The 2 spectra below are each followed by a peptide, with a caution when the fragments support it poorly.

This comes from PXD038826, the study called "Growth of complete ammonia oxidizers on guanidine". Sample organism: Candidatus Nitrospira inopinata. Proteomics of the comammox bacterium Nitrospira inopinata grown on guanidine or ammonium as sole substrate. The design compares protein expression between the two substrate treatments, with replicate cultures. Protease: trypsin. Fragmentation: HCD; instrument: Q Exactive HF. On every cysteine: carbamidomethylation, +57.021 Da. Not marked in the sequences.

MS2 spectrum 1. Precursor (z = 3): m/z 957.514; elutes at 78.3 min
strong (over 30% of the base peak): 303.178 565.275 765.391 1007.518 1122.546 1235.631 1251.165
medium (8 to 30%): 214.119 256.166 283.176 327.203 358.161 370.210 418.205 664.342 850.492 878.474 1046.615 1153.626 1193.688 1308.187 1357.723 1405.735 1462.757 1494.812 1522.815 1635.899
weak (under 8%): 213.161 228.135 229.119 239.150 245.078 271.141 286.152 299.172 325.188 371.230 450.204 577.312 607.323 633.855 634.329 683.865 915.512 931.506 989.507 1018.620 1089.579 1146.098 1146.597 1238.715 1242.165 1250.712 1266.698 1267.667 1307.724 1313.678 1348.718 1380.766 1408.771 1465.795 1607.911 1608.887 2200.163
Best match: (carb)-IVNPLNRPVFGGTGGILDEITVFDQR
Match probability: 65%
Peaks accounted for: 303.178 is y(2), 418.205 is y(3), 565.275 is y(4), 664.342 is y(5), 765.391 is y(6), 878.474 is y(7), 1007.518 is y(8), 1122.546 is y(9), 1235.631 is y(10), 1348.718 is y(11), 1405.735 is y(12), 1462.757 is y(13), 1146.098 is y(21)^2, 1251.165 is y(23)^2, 1308.187 is y(24)^2, 1357.723 is y(25)^2, 256.166 is b(2), 370.210 is b(3), 850.492 is b(7), 1046.615 is b(9), 1193.688 is b(10), 1250.712 is b(11), 1307.724 is b(12), 1408.771 is b(13), 1465.795 is b(14), 1522.815 is b(15), 1635.899 is b(16), 1153.626 is b(22)^2, 286.152 is y(2)-NH3, 989.507 is y(8)-H2O, 1242.165 is y(23)-H2O^2, 1018.620 is a(9), 1607.911 is a(16), 214.119 is internal-VN, 228.135 is internal-LN, 229.119 is internal-LD, 245.078 is internal-DE, 325.188 is internal-NPL, 358.161 is internal-LDE, 1146.597 is y(21)^2+i

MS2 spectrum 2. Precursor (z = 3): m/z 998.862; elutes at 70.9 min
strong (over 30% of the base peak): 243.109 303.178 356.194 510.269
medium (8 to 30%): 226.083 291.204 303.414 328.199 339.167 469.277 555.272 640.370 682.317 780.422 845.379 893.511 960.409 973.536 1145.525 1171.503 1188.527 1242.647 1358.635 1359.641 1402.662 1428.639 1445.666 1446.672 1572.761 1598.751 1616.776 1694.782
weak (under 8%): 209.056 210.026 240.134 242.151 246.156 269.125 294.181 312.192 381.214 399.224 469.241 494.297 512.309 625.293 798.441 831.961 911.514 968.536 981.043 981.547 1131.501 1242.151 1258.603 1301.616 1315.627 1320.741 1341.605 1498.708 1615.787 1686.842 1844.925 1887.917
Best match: NQLLPTLSLQGTIGLSGLGK(carb)DYGDSFTR
Match probability: 90%
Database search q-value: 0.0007
Peaks accounted for: 510.269 is y(4), 625.293 is y(5), 682.317 is y(6), 845.379 is y(7), 960.409 is y(8), 1131.501 is y(9), 1188.527 is y(10), 1301.616 is y(11), 1358.635 is y(12), 1445.666 is y(13), 1615.787 is y(15), 243.109 is b(2), 356.194 is b(3), 469.277 is b(4), 1171.503 is y(10)-NH3, 1341.605 is y(12)-NH3, 1428.639 is y(13)-NH3, 1598.751 is y(15)-NH3, 226.083 is b(2)-NH3, 339.167 is b(3)-NH3, 328.199 is a(3), 242.151 is internal-QL, 294.181 is internal-LPT-H2O, 312.192 is internal-LPT, 399.224 is internal-PTLS, 512.309 is internal-PTLSL, 640.370 is internal-PTLSLQ, 1359.641 is y(12)+i, 1446.672 is y(13)+i, 1616.776 is y(15)+i